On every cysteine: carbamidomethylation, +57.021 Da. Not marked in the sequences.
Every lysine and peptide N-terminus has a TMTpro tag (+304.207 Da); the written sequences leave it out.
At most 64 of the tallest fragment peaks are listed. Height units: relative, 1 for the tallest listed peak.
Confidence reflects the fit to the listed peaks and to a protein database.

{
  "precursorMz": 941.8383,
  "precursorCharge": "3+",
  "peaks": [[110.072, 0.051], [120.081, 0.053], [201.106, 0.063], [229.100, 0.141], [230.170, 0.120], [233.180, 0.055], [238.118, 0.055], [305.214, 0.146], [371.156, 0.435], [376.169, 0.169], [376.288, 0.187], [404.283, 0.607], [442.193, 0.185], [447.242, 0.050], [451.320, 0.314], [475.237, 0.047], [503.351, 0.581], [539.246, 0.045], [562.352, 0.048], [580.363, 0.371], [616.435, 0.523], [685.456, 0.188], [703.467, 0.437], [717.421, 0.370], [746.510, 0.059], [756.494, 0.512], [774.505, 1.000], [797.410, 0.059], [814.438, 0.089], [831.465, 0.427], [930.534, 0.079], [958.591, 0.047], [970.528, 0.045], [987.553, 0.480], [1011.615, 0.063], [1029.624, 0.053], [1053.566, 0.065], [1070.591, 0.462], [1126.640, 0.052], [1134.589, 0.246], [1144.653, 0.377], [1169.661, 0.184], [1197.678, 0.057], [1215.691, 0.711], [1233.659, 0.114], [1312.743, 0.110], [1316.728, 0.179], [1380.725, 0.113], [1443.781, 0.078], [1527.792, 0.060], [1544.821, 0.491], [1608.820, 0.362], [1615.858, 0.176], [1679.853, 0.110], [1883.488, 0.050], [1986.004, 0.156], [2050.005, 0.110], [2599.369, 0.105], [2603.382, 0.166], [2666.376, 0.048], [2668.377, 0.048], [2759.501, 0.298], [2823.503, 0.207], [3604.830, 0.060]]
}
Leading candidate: VVISAPSADAPMFVM[Oxidation]GVNHEK [99%]
Mods: oxidation on M15
Molecular formula: C113[13C]14H205N27[15N]4O36S2
Monoisotopic mass: 2822.4956 Da
Precursor error: -0.9 ppm
Cleavages seen: 19 of 20
Taxon: Python bivittatus
Observed mass: 2822.493 Da
Residues whose order the peaks leave open: P6-S7
Marked peaks: 451.320 [y1+], 580.363 [y2+], 717.421 [y3+], 831.465 [y4+], 930.534 [y5+], 987.553 [y6+], 1134.589 [y7+], 1233.659 [y8+], 1380.725 [y9+], 1608.820 [y11+], 1679.853 [y12+], 2050.005 [y16+], 404.283 [b1+], 503.351 [b2+], 616.435 [b3+], 703.467 [b4+], 774.505 [b5+], 958.591 [b7+], 1029.624 [b8+], 1144.653 [b9+], 1215.691 [b10+], 1312.743 [b11+], 1443.781 [b12+], 562.352 [y2-H2O+], 814.438 [y4-NH3+], 970.528 [y6-NH3+], 1070.591 [y7-CH4SO+], 1169.661 [y8-CH4SO+], 1316.728 [y9-CH4SO+], 1544.821 [y11-CH4SO+], 1615.858 [y12-CH4SO+], 1986.004 [y16-CH4SO+], 685.456 [b4-H2O+], 756.494 [b5-H2O+], 1011.615 [b8-H2O+], 1126.640 [b9-H2O+], 1197.678 [b10-H2O+], 376.288 [a1+], 746.510 [a5+], 2823.503 [prec+], 201.106 [int. PM-CO], 229.100 [int. PM], 371.156 [int. PSAD], 376.169 [int. PMF], 442.193 [int. PSADA], 475.237 [int. PMFV], 539.246 [int. PSADAP], 110.072 [immonium H], 120.081 [immonium F], 305.214 [tag ion]

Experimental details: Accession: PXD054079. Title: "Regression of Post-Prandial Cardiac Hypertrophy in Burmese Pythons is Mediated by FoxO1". The sample material stems from Python bivittatus. Conditions of this sample: material: heart ventricle tissue; mixed: pooled feeding timepoints (TMT multiplex). Enzymatic digestion was performed using trypsin. The mass spectrometer was Q Exactive HF-X. Processing: isotope clusters collapsed and converted to charge 1; other peaks left as measured.